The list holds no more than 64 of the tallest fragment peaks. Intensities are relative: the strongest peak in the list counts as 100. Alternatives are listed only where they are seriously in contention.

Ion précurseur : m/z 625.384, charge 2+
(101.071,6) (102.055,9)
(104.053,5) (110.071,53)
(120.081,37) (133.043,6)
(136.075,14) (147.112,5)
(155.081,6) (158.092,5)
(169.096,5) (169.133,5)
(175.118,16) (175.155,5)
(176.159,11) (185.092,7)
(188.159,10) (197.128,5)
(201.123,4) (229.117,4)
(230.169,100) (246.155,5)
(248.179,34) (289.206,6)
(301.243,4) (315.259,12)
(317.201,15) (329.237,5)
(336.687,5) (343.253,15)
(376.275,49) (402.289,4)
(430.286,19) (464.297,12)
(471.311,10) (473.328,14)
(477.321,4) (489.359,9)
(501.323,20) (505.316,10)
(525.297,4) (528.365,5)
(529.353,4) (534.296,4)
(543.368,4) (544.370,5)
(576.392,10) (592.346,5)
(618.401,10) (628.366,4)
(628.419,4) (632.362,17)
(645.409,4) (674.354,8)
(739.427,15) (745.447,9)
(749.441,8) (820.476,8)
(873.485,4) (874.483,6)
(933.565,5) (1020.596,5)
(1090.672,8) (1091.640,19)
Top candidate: (+229.16)-SLAMLEK(+229.16) (99%)
Chemical formula: C50[13C]8H102N10[15N]2O15S
Theoretical neutral mass: 1248.7517 Da
Source protein: Cell cycle checkpoint control protein RAD9A (RAD9A, Q99638)
Protein positions: 86-92
Order not fixed by the main ion series: none
Identified fragments: Imm-E 102.055, Imm-M 104.053, whole tag 230.169, a1 289.206, b1 317.201, y1 376.275, a2 402.289, b2 430.286, a3 473.328, b3 501.323, y2 505.316, y3 618.401, b4 632.362, b5 745.447, y4 749.441, y5 820.476, b6 874.483, y6 933.565

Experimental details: Source organism: Homo sapiens. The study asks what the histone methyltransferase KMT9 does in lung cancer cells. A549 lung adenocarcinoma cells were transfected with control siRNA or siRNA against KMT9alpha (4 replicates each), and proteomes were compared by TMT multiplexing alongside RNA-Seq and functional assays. Conditions of this sample: strain: A549; material: cells; time: 3 days after transfection; medium: DMEM with 10% fetal calf serum; mixed conditions: siControl and siKMT9alpha knock-down, 4 replicates each. Protein digestion was performed with trypsin. Peptides were fragmented with HCD and the spectra were recorded on Q Exactive.